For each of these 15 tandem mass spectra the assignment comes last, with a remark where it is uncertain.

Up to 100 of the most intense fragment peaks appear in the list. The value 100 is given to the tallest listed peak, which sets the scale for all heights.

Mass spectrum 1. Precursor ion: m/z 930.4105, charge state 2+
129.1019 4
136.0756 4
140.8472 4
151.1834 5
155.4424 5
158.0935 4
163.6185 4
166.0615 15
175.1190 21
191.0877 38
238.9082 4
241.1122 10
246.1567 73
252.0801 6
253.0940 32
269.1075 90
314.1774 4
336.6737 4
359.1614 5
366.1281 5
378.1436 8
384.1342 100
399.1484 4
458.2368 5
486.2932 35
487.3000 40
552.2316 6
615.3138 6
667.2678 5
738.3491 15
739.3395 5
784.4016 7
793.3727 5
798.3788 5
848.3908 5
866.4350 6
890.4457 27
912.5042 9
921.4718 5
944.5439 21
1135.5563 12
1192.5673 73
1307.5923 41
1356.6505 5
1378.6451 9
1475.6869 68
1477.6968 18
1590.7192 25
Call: MHDPAN[Deamidated]GGSTPSTFPDAR isolated at M+1 (prob. 90%)
Peak annotations: y1-NH3 158.09, y1 175.12, a2 241.11, y2 246.16, internal HD 253.09, b2 269.11, b3-H2O 366.13, b3 384.13, y4 458.24, b5 552.23, b6 667.27, y15++ 738.35, y7 793.37, y8 890.45, y11 1135.56, y12 1192.57, y13 1307.59, y14 1378.65, y15 1475.69, y16 1590.72

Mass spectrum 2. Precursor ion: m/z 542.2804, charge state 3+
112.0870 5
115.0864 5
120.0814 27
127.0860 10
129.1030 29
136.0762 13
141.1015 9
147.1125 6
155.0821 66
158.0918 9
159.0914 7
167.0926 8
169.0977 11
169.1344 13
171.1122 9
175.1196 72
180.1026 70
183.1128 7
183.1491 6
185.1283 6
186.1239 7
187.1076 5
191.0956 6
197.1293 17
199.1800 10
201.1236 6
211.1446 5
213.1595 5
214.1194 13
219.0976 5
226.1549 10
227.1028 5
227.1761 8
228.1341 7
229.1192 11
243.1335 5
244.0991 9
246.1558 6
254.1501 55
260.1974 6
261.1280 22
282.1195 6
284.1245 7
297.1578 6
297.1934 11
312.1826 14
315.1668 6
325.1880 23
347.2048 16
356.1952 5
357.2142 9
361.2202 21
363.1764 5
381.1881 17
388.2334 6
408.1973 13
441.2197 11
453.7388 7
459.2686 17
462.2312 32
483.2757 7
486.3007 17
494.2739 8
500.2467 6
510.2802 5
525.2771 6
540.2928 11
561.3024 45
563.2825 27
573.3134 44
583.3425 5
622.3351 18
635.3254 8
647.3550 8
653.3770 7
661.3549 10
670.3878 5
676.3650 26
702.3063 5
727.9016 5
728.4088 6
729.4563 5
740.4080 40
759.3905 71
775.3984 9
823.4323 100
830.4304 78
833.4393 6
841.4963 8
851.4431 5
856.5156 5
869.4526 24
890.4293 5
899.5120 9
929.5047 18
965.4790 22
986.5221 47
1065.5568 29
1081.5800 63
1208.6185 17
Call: SVH[Carbamidomethyl]LQLDDVVDTAR (prob. 55%); alternatively [Carbamidomethyl]-SVHLQLDDVVDTAR (prob. 35%)
Peak annotations for the leading candidate: imm(R-NH3) 112.09, y1-NH3 158.09, b2-H2O 169.10, y1 175.12, b2 187.11, b3++ 191.10, y2 246.16, y3 347.20, b3-H2O 363.18, b3 381.19, y4 462.23, b4 494.27, y5 561.30, b5 622.34, y7 775.40, y8 890.43, b8 965.48

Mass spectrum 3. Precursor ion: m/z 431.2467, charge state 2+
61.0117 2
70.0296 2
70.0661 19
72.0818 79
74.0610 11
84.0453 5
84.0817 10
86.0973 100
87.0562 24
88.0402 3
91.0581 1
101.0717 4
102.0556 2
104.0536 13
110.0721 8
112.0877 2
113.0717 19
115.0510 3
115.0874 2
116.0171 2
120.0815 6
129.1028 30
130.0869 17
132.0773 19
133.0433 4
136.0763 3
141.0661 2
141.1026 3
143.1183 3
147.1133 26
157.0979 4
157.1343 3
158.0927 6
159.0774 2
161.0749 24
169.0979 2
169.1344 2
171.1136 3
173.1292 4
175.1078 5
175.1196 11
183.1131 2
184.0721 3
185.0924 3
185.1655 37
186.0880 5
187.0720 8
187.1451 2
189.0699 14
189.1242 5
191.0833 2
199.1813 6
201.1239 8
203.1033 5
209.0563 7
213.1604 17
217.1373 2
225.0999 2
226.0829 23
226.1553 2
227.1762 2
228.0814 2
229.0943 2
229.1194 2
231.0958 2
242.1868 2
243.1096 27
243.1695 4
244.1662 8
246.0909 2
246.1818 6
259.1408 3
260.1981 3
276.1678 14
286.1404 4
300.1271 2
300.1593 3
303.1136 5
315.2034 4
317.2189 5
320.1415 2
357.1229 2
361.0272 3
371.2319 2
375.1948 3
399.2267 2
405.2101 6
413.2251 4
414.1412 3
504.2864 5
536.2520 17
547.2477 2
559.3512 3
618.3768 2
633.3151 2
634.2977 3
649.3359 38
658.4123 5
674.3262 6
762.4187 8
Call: VLLMETR (prob. 99%)
Peak annotations: imm(V) 72.08, imm(T) 74.06, imm(E-H2O) 84.05, imm(L/I) 86.10, imm(E) 102.06, imm(M) 104.05, imm(R-NH3) 112.09, y1-NH3 158.09, y1 175.12, a2 185.17, internal LL-CO 199.18, b2 213.16, internal LL 227.18, y2-NH3 259.14, y2 276.17, y3 405.21, y4 536.25, y5 649.34, y6 762.42

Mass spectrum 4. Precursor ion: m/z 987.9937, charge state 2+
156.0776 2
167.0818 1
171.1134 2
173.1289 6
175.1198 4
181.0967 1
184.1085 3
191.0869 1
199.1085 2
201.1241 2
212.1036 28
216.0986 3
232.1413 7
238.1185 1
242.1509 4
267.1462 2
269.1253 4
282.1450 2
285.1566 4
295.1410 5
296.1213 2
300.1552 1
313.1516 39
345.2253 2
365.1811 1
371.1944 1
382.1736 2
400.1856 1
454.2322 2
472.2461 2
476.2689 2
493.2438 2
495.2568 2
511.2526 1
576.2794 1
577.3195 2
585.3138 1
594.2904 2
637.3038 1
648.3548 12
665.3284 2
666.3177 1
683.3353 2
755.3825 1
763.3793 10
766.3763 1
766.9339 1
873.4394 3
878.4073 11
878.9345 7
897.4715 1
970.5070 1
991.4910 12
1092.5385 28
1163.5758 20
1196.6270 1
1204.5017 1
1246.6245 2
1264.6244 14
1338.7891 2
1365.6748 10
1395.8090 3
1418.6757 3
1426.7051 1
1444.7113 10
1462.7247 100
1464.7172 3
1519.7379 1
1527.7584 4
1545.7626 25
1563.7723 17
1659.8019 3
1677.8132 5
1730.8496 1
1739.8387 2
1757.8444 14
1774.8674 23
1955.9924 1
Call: SIPNTPTTATLDDATMIGR (prob. 99%)
Peak annotations: internal IG 171.11, a2 173.13, y1 175.12, internal TP-H2O 181.10, internal PN-CO 184.11, internal TP 199.11, b2 201.12, internal PN 212.10, internal NT 216.10, y2 232.14, internal TPT-H2O 282.15, internal PNT-H2O 295.14, internal TPT 300.16, internal PNT 313.15, y3 345.23, internal PTTA 371.19, y4 476.27, b5-H2O 495.26, internal PNTPT 511.25, y5 577.32, y6 648.35, y13++ 683.34, y7 763.38, y8 878.41, y17-H2O++ 878.93, y9 991.49, y10 1092.54, y11 1163.58, y12-H2O 1246.62, y12 1264.62, y13 1365.67, y14-H2O 1444.71, y14 1462.72, y15-H2O 1545.76, y15 1563.77, y16-H2O 1659.80, y16 1677.81, y17-NH3 1757.84, y17 1774.87

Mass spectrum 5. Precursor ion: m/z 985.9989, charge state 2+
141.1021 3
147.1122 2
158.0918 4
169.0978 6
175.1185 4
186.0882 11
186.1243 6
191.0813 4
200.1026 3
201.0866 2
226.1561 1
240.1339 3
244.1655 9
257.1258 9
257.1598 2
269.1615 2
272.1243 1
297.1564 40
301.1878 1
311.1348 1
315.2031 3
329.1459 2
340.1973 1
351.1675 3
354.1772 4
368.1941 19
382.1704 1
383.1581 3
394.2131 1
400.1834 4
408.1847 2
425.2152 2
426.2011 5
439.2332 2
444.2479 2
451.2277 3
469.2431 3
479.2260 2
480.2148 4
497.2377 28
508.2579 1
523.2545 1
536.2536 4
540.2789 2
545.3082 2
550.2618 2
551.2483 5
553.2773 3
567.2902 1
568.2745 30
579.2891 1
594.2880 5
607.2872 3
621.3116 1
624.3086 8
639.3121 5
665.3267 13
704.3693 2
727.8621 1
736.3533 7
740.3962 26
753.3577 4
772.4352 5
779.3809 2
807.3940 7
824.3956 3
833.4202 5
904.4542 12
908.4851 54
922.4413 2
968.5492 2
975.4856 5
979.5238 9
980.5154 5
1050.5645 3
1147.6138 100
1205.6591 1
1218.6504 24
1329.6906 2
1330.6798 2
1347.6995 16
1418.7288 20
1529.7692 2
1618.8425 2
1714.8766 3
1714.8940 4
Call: [Carbamidomethyl]-GAAPAQAEAPAAPAPAQEAPK (prob. 70%); alternatively something unlisted (prob. 30%)
Peak annotations: internal AP-CO 141.10, y1 147.11, a2 158.09, internal AP 169.10, b2 186.09, internal AQ 200.10, internal AE 201.09, y2-H2O 226.16, internal AAP 240.13, y2 244.17, b3 257.13, internal AEA 272.12, internal PAQ 297.16, internal QAE-H2O 311.13, y3 315.20, internal QAE 329.15, b4 354.18, internal APAQ 368.19, internal AQAE 400.18, b5 425.22, internal PAQE 426.20, y4 444.25, internal PAQAE 497.24, b6-NH3 536.25, b6 553.28, internal PAQAEA 568.27, internal PAPAQE 594.29, b7-NH3 607.29, b7 624.31, y7 740.40, b8 753.36, b9 824.40, y9 908.49, y10 979.52, y11 1050.56, y12 1147.61, y13 1218.65, y14-H2O 1329.69, y14-NH3 1330.68, y14 1347.70, y15 1418.73, y16-NH3 1529.77, y18 1714.88

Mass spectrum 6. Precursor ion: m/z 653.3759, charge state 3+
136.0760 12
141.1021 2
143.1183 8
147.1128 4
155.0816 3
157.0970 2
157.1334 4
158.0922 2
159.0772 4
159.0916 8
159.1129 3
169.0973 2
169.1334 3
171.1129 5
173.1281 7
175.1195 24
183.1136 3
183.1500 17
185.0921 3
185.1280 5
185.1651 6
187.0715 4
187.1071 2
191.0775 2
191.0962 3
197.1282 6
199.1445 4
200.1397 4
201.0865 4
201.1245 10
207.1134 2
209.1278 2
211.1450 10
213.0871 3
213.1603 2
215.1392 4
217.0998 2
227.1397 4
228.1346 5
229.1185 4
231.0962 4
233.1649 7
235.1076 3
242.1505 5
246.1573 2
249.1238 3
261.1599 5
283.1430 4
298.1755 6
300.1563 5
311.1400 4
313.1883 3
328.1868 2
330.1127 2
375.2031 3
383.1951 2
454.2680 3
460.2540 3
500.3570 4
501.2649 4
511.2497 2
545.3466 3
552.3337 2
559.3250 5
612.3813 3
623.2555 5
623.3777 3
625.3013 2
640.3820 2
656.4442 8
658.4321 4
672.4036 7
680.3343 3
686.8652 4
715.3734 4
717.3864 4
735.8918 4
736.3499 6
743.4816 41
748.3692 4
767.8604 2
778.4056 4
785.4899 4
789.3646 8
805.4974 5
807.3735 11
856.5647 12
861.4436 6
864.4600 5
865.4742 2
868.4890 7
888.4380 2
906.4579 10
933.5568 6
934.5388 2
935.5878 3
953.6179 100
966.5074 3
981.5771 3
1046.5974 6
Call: N[Deamidated]TMFGALAVVPLSGVVLLR (prob. 90%)
Peak annotations: y1-NH3 158.09, y1 175.12, internal GAL 242.15, internal PLS 298.18, internal GALA 313.19, b3-H2O 330.11, internal PLSGV 454.27, y4 500.36, b6 623.26, y6 656.44, y7 743.48, b8-H2O 789.36, b8 807.37, y8 856.56, b9-H2O 888.44, y9 953.62

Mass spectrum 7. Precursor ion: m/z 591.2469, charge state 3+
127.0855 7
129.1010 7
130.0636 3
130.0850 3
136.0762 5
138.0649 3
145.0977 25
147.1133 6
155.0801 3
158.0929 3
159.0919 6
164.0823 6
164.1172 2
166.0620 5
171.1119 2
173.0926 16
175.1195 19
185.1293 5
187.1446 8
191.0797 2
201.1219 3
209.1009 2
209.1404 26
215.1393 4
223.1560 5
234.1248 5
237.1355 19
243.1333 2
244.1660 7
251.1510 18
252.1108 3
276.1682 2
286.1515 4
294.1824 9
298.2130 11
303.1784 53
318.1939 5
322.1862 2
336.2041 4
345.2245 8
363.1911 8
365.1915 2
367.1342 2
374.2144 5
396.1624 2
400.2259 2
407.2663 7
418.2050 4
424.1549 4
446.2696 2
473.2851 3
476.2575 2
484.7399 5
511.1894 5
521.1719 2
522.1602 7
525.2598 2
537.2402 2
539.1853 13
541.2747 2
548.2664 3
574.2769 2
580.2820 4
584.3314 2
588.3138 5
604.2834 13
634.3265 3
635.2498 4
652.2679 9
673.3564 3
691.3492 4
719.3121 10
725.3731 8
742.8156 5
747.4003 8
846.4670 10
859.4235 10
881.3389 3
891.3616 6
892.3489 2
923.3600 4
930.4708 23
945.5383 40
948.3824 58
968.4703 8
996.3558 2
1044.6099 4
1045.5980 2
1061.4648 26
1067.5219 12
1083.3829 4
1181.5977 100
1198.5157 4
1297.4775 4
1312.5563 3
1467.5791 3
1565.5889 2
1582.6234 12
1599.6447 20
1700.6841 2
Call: ATN[Deamidated]GDNHLGGDDWDQR (prob. 98%)
Peak annotations: a2 145.10, b2-H2O 155.08, y1-NH3 158.09, imm(W) 159.09, b2 173.09, y1 175.12, y2-NH3 286.15, y2 303.18, internal NHL 365.19, internal DNH 367.13, y3 418.21, internal GDNH 424.15, y4 604.28, y5 719.31, y13++ 742.82, y7 891.36, y8 948.38, y9 1061.46, y10 1198.52, y13-NH3 1467.58, y14-NH3 1582.62, y14 1599.64, y15 1700.68

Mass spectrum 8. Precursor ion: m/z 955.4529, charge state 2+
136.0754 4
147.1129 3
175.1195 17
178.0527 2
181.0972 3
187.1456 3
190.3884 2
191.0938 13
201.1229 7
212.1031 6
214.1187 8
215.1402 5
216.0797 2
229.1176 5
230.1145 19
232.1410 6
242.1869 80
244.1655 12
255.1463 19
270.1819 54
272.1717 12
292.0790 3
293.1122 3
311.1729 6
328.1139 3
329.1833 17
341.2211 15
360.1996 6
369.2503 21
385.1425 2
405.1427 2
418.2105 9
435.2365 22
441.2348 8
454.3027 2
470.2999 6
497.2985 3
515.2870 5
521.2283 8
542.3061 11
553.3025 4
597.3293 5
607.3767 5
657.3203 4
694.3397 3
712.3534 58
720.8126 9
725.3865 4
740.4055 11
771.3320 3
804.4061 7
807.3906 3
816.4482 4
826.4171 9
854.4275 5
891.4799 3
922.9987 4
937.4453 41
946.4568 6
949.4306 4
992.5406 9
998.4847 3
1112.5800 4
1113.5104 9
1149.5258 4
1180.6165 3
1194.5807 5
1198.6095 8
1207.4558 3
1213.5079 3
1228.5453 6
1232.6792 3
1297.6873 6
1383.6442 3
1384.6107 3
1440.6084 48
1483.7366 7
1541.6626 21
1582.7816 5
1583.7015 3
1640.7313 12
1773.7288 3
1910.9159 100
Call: [Carbamidomethyl]-VIVTPDDGSDETAYGVSK (prob. 70%); alternatively something unlisted (prob. 30%)
Peak annotations: imm(Y) 136.08, y1 147.11, a2 242.19, b2 270.18, internal PDD 328.11, b3 369.25, b4 470.30, y5 553.30, y14++ 720.81, y7 725.39, y15++ 771.33, b8 854.43, p-H2O++ 946.46, y11 1113.51, y12 1228.55, y14 1440.61, y15 1541.66, y16 1640.73

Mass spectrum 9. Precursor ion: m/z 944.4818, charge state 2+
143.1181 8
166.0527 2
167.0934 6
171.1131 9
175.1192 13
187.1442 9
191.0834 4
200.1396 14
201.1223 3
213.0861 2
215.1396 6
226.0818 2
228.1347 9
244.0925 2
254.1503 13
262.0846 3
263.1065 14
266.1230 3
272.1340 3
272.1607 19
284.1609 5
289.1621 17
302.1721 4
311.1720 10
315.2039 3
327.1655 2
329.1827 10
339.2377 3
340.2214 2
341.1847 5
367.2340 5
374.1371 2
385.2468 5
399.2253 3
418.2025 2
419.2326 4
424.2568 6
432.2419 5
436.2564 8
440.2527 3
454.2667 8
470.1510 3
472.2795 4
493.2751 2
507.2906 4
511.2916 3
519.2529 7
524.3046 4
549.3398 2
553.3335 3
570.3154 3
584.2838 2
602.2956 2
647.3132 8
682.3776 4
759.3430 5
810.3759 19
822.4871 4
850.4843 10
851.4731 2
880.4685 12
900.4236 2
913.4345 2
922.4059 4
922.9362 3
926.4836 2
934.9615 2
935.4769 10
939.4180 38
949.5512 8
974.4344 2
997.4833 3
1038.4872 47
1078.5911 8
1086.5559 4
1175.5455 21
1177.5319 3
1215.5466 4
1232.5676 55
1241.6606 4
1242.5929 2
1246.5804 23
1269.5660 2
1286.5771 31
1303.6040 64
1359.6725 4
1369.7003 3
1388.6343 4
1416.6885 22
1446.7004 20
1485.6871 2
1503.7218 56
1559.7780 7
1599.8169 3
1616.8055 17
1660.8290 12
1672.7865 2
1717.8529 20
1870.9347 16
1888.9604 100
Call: GITISIAH[Carbamidomethyl]VEYQTENR (prob. 75%); alternatively something unlisted (prob. 25%)
Peak annotations: a2 143.12, b2 171.11, y1 175.12, internal IT-CO 187.14, internal IS 201.12, internal IT 215.14, internal EN-H2O 226.08, internal EN 244.09, b3-H2O 254.15, internal AH[Carbamidomethyl] 266.12, y2-NH3 272.13, b3 272.16, internal TIS-H2O 284.16, y2 289.16, internal TIS 302.17, b4-H2O 367.23, b4 385.25, y3 418.20, b5-H2O 454.27, b5 472.28, y4 519.25, y5 647.31, y6 810.38, a8 822.49, b8 850.48, p-H2O++ 935.48, y7 939.42, b9 949.55, y8 1038.49, b10 1078.59, y9-NH3 1215.55, y9 1232.57, b11 1241.66, y10-NH3 1286.58, y10 1303.60, y11 1416.69, y12 1503.72, b14 1599.82, y13 1616.81, y14 1717.85

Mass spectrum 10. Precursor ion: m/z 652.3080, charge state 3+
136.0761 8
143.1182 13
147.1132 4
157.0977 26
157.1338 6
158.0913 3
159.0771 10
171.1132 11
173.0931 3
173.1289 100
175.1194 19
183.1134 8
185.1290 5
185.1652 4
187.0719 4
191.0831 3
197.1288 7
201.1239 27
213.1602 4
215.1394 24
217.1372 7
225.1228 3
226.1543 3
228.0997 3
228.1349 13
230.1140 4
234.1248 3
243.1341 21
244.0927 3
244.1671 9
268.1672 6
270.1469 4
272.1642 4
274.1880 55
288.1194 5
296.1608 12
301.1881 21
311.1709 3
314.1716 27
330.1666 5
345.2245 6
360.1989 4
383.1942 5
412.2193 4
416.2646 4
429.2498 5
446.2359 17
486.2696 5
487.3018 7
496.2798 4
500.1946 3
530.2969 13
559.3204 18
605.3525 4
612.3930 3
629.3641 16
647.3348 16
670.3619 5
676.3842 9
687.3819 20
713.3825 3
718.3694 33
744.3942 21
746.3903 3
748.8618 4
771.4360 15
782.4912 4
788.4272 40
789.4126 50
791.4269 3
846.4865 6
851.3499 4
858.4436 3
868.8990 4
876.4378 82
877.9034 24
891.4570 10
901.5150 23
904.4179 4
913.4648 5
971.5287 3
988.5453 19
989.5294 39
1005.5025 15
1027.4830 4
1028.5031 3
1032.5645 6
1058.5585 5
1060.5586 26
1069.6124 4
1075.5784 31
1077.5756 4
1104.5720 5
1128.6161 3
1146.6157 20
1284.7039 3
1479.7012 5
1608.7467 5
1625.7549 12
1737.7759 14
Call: SLEENQQVNFDVTQGPK, carrying a sodium ion in place of a proton (+21.982 Da) at an undetermined site (prob. 90%)
Peak annotations: y1 147.11, a2 173.13, b2-H2O 183.11, b2 201.12, y2-H2O 226.15, y2 244.17, y3 301.19, b3 330.17, y4-NH3 412.22, y4 429.25, y8++ 446.24, y5 530.30, y6 629.36, y7 744.39, b7 851.35, y15-H2O++ 868.90, y15++ 877.90, y8 891.46, y9 1005.50, y10 1104.57, y14 1625.75, y15-NH3 1737.78

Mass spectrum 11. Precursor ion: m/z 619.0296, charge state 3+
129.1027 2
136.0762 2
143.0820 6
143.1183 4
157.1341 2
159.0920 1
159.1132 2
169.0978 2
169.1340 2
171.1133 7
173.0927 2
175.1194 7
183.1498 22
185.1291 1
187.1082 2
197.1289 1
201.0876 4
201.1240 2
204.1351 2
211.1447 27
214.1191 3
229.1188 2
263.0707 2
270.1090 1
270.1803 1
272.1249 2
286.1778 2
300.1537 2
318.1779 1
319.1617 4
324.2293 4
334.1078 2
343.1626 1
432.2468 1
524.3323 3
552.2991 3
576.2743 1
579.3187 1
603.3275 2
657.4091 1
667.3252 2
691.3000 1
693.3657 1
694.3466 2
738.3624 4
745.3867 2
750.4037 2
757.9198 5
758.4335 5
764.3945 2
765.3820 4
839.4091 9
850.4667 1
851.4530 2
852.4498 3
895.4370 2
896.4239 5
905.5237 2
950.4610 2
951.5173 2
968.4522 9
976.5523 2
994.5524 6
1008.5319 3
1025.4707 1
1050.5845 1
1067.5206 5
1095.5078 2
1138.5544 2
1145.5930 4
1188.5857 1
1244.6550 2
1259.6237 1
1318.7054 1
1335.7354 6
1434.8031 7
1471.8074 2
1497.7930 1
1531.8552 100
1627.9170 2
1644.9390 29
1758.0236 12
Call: PLLPVANRPIMEHVLR (prob. 99%)
Peak annotations: internal VA-CO 143.12, internal PV-CO 169.13, internal VA 171.11, y1 175.12, a2 183.15, internal PV 197.13, b2 211.14, b3 324.23, y4 524.33, y13-NH3++ 757.92, y8 994.55, y11-NH3 1318.71, y11 1335.74, y12 1434.80, y13 1531.86, y14-NH3 1627.92, y14 1644.94, y15 1758.02

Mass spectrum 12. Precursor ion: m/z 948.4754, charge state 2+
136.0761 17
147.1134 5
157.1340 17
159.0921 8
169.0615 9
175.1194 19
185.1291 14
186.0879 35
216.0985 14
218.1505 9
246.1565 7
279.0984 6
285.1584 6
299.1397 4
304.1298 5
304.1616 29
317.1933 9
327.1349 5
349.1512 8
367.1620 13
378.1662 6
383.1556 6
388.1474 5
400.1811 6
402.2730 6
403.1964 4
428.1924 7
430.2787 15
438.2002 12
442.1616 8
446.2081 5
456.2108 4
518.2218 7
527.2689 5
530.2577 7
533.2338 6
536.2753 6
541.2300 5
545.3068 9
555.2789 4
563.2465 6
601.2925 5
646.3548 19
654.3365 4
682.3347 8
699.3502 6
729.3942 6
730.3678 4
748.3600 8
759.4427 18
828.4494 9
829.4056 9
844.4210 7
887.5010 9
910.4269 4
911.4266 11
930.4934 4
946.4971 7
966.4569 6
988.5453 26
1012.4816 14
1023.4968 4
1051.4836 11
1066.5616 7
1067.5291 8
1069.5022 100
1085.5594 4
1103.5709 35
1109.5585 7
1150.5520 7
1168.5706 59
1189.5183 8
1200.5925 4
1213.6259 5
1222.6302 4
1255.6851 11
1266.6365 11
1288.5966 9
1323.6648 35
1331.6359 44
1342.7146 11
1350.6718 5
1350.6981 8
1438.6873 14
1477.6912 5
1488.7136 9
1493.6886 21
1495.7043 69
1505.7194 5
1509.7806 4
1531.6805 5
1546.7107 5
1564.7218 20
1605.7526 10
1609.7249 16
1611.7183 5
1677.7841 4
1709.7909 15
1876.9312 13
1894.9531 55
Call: SAWTVHFHTPDVDALAK isolated at M+1 (prob. 90%)
Peak annotations: y1 147.11, imm(W) 159.09, y2 218.15, y4 402.27, b4-H2O 428.19, b4 446.21, b5-H2O 527.27, a6 654.34, b6 682.33, y8 828.45, b7 829.41, b8 966.46, y10 1066.56, y11 1213.63, y12 1350.67, b13 1493.69, b14-H2O 1546.71, b14 1564.72, p 1894.95

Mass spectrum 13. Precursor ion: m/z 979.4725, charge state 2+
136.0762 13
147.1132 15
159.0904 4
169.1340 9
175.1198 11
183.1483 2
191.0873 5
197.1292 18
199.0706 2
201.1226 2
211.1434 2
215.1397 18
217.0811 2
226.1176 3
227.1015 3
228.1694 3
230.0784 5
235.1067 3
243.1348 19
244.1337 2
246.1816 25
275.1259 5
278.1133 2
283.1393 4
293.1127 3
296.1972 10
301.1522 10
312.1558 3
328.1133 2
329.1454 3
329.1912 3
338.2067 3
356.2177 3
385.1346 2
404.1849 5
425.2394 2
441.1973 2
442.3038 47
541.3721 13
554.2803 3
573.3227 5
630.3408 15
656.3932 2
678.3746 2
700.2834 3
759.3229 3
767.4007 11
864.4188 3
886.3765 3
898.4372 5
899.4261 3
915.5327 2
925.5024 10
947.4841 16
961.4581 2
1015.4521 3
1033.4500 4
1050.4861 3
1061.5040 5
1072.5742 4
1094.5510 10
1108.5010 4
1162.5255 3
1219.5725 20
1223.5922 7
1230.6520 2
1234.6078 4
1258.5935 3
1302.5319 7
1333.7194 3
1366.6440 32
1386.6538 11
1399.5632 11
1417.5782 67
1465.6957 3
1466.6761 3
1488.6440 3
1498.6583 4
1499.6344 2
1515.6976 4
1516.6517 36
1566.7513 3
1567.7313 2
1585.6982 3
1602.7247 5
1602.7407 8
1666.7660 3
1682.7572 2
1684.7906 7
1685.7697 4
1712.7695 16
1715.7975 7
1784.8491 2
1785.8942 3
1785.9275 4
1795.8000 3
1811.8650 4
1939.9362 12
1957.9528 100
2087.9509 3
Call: no peptide assigned

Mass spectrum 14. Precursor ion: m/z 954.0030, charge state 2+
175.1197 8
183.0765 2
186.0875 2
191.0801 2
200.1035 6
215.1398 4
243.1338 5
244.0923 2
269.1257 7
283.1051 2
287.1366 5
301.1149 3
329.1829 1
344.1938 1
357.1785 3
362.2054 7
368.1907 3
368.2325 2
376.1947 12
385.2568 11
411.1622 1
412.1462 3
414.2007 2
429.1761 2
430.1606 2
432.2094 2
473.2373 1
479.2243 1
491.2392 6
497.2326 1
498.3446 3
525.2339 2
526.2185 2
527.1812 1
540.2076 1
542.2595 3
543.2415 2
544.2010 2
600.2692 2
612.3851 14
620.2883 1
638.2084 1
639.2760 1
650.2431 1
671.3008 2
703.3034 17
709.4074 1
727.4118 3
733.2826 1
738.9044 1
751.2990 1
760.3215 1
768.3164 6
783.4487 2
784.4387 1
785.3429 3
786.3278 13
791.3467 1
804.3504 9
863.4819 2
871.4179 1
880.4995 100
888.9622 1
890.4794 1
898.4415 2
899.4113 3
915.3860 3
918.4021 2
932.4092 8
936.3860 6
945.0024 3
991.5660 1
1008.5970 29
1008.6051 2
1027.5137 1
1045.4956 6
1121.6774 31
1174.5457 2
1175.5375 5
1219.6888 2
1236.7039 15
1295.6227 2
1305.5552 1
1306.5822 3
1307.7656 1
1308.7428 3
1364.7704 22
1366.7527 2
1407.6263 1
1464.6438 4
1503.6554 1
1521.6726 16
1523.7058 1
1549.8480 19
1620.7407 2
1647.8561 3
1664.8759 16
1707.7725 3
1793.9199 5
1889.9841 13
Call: IEN[Deamidated]GQGADIKPGNNLPLR (prob. 85%); alternatively IENGQ[Deamidated]GADIKPGNNLPLR (prob. 15%)
Peak annotations for the leading candidate: y1 175.12, internal GQ 186.09, a2 215.14, b2 243.13, internal GAD 244.09, internal PGN 269.13, internal N[Deamidated]GQ 301.11, internal GADI 357.18, y3-NH3 368.23, y3 385.26, internal EN[Deamidated]GQ 430.16, y4 498.34, b5-H2O 525.23, b5-NH3 526.22, b5 543.24, b6 600.27, y5 612.39, b7 671.30, y6-NH3 709.41, b8-H2O 768.32, y7 783.45, b8 786.33, y8-NH3 863.48, a9 871.42, y8 880.50, b9 899.41, p-H2O++ 945.00, y9-NH3 991.57, y9 1008.60, b10 1027.51, y10 1121.68, y11-NH3 1219.69, y11 1236.70, b13 1295.62, y13 1364.77, y15 1549.85, y16-NH3 1647.86, y16 1664.88, y17 1793.92

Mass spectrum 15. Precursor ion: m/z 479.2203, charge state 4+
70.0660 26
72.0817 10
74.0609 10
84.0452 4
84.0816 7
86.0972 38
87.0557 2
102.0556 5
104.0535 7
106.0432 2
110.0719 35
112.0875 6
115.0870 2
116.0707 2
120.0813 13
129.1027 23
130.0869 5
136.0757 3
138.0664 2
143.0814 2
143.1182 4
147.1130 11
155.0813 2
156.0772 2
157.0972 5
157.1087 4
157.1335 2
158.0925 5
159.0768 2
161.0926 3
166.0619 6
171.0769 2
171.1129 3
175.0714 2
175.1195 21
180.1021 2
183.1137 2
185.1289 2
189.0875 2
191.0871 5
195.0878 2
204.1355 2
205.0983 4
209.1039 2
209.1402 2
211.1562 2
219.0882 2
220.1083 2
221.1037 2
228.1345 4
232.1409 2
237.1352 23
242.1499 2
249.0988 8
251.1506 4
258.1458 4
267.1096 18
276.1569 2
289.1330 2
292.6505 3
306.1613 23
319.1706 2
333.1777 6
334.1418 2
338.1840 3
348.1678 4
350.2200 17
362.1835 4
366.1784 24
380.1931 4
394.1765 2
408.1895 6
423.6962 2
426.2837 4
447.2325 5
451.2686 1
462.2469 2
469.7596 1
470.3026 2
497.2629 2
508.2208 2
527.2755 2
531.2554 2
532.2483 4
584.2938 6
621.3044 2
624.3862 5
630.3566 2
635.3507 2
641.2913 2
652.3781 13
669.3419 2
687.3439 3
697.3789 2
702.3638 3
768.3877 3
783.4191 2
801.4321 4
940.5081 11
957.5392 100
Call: EHAM[Oxidation]GSTMN[Deamidated]GIALHGNTR (prob. 50%); alternatively something unlisted (prob. 50%)
Peak annotations: imm(T) 74.06, imm(E-H2O) 84.05, imm(L/I) 86.10, imm(N) 87.06, a1 102.06, imm(M) 104.05, imm(H) 110.07, imm(R-NH3) 112.09, y1-H2O 157.11, y1-NH3 158.09, y1 175.12, internal GIA 242.15, b2-H2O 249.10, b2 267.11, y5++ 292.65, y4 447.23, y9++ 469.76, y10++ 527.28, y5 584.29, y6 697.38

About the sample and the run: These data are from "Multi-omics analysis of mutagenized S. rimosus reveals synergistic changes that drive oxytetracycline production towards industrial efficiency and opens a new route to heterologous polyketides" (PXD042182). Organism of origin: Streptomyces rimosus subsp. rimosus. Protein cleavage by trypsin. Recorded on Q Exactive HF. The software merged each recognised isotope cluster into one peak at charge 1.